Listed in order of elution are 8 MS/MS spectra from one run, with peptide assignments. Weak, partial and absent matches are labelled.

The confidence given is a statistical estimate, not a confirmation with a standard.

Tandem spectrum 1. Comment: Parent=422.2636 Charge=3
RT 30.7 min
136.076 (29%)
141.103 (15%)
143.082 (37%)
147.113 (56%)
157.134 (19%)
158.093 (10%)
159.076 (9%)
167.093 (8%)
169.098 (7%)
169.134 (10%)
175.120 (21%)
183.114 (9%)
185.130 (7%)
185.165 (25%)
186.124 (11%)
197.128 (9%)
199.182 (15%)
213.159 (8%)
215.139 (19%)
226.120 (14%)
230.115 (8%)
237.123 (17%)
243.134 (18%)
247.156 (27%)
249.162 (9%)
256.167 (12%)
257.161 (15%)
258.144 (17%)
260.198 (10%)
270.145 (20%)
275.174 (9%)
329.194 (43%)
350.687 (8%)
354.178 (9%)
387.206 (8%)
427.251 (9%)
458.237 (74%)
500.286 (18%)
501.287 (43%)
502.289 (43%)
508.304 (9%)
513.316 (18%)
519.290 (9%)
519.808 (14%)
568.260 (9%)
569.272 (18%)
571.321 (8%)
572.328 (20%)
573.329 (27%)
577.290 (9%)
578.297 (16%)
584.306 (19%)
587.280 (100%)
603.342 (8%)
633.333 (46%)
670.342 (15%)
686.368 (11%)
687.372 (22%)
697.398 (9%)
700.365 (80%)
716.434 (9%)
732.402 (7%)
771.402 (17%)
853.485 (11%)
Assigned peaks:
- 147.113: y1 +K
- 260.198: y2 +I
- 603.342: y5 +QSQ
- 716.434: y6 +L
- 853.485: y7 +H
- 427.251: y7^2+
- 519.808: y8^2+ +K(cam)
- 275.174: b4^2+
- 199.182: a2
Proposed sequence: IIK(cam)HLQSQIK [0.40]
Measured neutral mass: 1263.769 Da

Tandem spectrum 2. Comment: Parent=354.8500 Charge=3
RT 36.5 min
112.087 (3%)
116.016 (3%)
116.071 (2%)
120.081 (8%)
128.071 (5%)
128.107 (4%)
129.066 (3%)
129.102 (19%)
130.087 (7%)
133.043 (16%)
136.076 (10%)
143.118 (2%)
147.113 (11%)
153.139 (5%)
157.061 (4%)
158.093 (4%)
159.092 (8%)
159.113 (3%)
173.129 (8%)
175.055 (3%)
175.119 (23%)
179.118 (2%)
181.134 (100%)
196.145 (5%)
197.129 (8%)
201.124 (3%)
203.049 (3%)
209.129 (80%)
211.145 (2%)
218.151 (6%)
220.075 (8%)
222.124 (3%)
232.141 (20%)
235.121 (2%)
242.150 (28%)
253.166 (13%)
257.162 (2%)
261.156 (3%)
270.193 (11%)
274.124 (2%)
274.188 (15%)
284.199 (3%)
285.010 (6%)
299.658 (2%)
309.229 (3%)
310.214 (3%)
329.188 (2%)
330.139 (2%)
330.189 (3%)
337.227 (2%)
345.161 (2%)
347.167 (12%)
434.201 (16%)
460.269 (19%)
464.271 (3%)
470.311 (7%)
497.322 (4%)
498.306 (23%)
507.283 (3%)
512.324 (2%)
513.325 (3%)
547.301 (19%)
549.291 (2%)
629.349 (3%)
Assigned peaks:
- 175.119: y1 +R
- 232.141: y2 +G
- 347.167: y3 +N(deam)
- 434.201: y4 +S
- 270.193: b2 +IR
- 498.306: b4 +VE
- 629.349: b5 +M
- 158.093: y1-NH3
- 330.139: y3-NH3
- 253.166: b2-NH3
- 470.311: a4
- 112.087: imm. R-NH3
Proposed sequence: IRVEMSN(deam)GR [0.99]
Mass error: -0.6 ppm
Matched intensity: 22%
Measured neutral mass: 1061.528 Da

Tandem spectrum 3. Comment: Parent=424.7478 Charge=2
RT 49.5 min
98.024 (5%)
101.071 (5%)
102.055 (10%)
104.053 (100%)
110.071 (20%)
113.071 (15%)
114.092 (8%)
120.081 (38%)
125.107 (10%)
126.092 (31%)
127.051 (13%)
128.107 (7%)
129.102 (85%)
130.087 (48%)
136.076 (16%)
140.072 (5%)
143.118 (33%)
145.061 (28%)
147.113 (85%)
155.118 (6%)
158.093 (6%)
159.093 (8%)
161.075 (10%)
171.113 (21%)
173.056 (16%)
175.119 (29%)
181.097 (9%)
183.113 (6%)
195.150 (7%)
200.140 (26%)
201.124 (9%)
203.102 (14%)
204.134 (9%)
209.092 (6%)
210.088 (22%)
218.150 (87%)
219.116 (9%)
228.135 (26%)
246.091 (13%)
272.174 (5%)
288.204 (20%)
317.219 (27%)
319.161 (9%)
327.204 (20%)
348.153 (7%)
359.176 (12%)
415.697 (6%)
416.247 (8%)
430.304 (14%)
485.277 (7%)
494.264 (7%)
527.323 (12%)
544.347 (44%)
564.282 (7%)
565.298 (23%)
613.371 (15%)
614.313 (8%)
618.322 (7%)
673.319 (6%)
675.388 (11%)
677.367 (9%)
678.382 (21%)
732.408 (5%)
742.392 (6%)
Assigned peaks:
- 147.113: y1 +K
- 218.150: y2 +A
- 494.264: y4 +FE
- 565.298: y5 +A
- 678.382: y6 +L
- 171.113: b1 +(ac)-K
- 129.102: y1-H2O
- 130.087: y1-NH3
- 200.140: y2-H2O
- 201.124: y2-NH3
- 485.277: b4-NH3
- 143.118: a1
- 348.153: internal AFE
- 102.055: imm. E
- 120.081: imm. F
Proposed sequence: (ac)-KLAFEAK [0.90]
Mass error: +0.8 ppm
Matched intensity: 42%
Measured neutral mass: 847.481 Da

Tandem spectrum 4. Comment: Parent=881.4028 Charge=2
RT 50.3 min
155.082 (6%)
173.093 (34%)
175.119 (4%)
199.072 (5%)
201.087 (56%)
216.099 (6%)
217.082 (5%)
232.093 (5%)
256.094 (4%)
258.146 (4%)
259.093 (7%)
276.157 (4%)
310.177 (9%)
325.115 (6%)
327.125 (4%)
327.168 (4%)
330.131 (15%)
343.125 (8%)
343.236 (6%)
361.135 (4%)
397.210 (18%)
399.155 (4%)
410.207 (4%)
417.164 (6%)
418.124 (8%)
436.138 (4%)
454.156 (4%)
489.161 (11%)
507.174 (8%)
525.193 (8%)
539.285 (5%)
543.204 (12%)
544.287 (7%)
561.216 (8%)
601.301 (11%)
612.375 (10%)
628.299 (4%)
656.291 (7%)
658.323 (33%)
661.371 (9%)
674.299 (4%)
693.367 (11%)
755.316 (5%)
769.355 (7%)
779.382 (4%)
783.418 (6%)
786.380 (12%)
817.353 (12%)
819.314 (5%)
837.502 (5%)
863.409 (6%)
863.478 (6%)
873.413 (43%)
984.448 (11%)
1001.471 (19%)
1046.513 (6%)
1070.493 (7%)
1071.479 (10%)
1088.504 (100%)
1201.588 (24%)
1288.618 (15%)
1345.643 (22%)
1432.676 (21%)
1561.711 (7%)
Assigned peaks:
- 310.177: y2 +YK
- 397.210: y3 +S
- 601.301: y5 +GF
- 658.323: y6 +G
- 786.380: y7 +Q
- 873.413: y8 +S
- 1001.471: y9 +Q
- 1088.504: y10 +S
- 1201.588: y11 +L
- 1288.618: y12 +S
- 1345.643: y13 +G
- 1432.676: y14 +S
- 1561.711: y15 +E
- 201.087: b2 +AE
- 330.131: b3 +E
- 417.164: b4 +S
- 561.216: b6 +GS
- 674.299: b7 +L
- 769.355: y7-NH3
- 984.448: y9-NH3
- 1070.493: y10-H2O
- 1071.479: y10-NH3
- 399.155: b4-H2O
- 543.204: b6-H2O
- 656.291: b7-H2O
- 173.093: a2
- 199.072: internal ES-H2O
- 216.099: internal SQ
- 217.082: internal ES
- 232.093: internal SGS
- 258.146: internal GSL
- 259.093: internal EE
- 361.135: internal ESGS
Proposed sequence: AEESGSLSQSQGGFSYK [0.75]
Measured neutral mass: 1760.791 Da

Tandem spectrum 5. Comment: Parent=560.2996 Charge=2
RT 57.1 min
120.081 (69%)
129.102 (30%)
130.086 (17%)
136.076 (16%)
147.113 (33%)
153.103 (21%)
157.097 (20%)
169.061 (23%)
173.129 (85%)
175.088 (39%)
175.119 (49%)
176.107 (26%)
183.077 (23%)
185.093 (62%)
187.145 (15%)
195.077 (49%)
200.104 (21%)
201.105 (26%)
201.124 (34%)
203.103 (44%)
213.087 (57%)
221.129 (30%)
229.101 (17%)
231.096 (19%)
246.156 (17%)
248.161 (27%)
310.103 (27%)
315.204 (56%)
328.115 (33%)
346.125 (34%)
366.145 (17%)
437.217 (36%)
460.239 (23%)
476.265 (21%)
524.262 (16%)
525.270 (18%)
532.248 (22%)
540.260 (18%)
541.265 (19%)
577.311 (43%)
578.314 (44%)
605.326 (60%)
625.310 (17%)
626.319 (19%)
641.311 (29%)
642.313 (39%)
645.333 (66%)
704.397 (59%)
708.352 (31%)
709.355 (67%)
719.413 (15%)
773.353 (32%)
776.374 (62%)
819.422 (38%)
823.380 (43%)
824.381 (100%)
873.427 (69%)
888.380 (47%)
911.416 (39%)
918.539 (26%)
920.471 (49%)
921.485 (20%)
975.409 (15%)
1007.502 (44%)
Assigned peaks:
- 147.113: y1 +K
- 248.161: y2 +T
- 460.239: y4 +PD
- 129.102: y1-H2O
- 130.086: y1-NH3
- 169.061: b2-NH3
- 642.313: b6-NH3
- 120.081: imm. F
Proposed sequence: QGVFINPDTK with an M+1 precursor [0.45]
Measured neutral mass: 1118.585 Da (M+1 peak)

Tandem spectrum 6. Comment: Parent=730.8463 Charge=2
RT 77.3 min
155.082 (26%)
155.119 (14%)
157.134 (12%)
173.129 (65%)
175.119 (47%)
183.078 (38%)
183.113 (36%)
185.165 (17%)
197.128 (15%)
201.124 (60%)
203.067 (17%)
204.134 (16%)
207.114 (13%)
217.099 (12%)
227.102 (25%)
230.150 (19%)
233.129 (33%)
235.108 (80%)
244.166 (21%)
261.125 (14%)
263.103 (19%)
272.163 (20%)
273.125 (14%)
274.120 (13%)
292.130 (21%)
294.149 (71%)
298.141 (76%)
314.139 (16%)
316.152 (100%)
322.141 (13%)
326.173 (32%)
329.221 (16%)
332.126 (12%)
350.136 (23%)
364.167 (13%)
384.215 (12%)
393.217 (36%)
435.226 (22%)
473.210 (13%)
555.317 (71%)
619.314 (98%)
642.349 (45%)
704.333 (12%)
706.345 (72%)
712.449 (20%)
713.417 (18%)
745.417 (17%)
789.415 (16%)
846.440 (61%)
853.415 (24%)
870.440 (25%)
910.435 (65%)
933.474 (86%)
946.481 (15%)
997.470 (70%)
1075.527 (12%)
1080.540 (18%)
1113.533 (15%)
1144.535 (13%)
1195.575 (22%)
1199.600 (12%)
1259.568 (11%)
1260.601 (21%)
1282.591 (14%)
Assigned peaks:
- 294.149: y2 +M(ox)K
- 393.217: y3 +V
- 619.314: y5 +PE
- 706.345: y6 +S
- 853.415: y7 +F
- 910.435: y8 +G
- 997.470: y9 +S
- 1144.535: y10 +F
- 1259.568: y11 +D
- 201.124: b2 +LS
- 316.152: b3 +D
- 230.150: y2-CH4SO
- 329.221: y3-CH4SO
- 555.317: y5-CH4SO
- 642.349: y6-CH4SO
- 789.415: y7-CH4SO
- 846.440: y8-CH4SO
- 933.474: y9-CH4SO
- 1080.540: y10-CH4SO
- 1282.591: y12-CH4SO
- 183.113: b2-H2O
- 298.141: b3-H2O
- 173.129: a2
- 203.067: internal SD
- 207.114: internal FS-CO
- 217.099: internal FS-H2O
- 227.102: internal PE
- 235.108: internal FS
- 263.103: internal DF
- 274.120: internal FSG-H2O
- 292.130: internal FSG
- 326.173: internal PEV
- 332.126: internal SDF-H2O
- 350.136: internal SDF
- 473.210: internal PEVM(ox)
Proposed sequence: LSDFSGFSPEVM(ox)K with an M+1 precursor [0.99]
Matched intensity: 72%
Measured neutral mass: 1459.678 Da (M+1 peak)

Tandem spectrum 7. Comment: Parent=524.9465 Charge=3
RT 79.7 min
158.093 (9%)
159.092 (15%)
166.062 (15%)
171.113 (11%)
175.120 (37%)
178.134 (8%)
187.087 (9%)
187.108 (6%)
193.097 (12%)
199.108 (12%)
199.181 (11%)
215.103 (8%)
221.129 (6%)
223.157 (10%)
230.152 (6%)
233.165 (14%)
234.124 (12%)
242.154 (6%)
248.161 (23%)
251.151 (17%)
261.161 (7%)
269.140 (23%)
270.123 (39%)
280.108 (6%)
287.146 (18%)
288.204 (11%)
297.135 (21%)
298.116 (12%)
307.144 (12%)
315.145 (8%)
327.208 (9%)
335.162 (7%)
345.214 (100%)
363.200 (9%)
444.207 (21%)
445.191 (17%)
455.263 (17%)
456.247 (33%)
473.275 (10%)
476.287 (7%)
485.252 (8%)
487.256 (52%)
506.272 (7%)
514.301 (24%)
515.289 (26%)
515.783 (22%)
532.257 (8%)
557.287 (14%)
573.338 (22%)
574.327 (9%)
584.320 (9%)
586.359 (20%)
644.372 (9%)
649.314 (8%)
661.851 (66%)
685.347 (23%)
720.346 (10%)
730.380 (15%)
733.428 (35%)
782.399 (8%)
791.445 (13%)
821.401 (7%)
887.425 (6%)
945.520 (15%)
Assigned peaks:
- 175.120: y1 +R
- 288.204: y2 +I
- 514.301: y4 +PE
- 485.252: b4
- 584.320: b5 +V
- 158.093: y1-NH3
- 234.124: b4-H2O^2+
Proposed sequence: HAYIVC(cam)EAIPEIR with an M+2 precursor [0.35]; else YQLHTLENDGLLR with an M+1 precursor [0.10]
Measured neutral mass: 1571.818 Da (M+2 peak)

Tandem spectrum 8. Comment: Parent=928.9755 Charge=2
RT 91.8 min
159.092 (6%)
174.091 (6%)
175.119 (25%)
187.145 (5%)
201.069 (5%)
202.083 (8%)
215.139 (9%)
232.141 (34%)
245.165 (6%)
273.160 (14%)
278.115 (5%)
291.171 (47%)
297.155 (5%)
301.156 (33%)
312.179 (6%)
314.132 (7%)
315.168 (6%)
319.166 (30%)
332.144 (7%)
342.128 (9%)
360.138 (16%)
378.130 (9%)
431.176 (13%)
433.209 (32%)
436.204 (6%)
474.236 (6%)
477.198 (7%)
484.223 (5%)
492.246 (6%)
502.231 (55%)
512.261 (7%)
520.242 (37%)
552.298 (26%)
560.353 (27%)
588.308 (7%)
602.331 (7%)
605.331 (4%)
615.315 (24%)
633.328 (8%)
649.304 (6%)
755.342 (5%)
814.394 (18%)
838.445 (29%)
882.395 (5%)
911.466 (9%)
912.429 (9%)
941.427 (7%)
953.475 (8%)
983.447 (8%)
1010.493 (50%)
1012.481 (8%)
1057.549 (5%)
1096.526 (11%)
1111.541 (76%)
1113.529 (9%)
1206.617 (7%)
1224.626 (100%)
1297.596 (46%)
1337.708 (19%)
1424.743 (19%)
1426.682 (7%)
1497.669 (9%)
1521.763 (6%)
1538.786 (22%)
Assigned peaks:
- 560.353: y5
- 838.445: y7 +YD
- 953.475: y8 +D
- 1010.493: y9 +G
- 1111.541: y10 +T
- 1224.626: y11 +L
- 1337.708: y12 +I
- 1424.743: y13 +S
- 1538.786: y14 +N
- 319.166: b2 +(ac)-LY
- 433.209: b3 +N
- 520.242: b4 +S
- 633.328: b5 +I
- 1297.596: b11
- 1206.617: y11-H2O
- 1521.763: y14-NH3
- 301.156: b2-H2O
- 502.231: b4-H2O
- 615.315: b5-H2O
- 291.171: a2
- 492.246: a4
- 605.331: a5
- 187.145: internal LT-CO
- 202.083: internal NS
- 215.139: internal LT
- 278.115: internal YN
- 297.155: internal NSI-H2O
- 315.168: internal NSI
Proposed sequence: (ac)-LYNSILTGDYDSAVRK [0.85]
Mass error: +2.6 ppm
Matched intensity: 67%
Measured neutral mass: 1855.936 Da

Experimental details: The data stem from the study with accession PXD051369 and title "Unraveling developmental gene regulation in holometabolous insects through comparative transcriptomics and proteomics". Derived from Bombyx mori. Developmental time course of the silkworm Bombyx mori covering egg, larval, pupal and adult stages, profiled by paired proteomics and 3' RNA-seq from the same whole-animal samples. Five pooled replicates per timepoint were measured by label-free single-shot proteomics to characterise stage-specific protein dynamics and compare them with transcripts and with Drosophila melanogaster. Experimental condition: material: whole animal; time: pupa, day 3 post-pupation; stage: pupa. Proteins were proteolysed with trypsin. Tandem mass spectra were obtained on Orbitrap Exploris 480 by means of HCD fragmentation.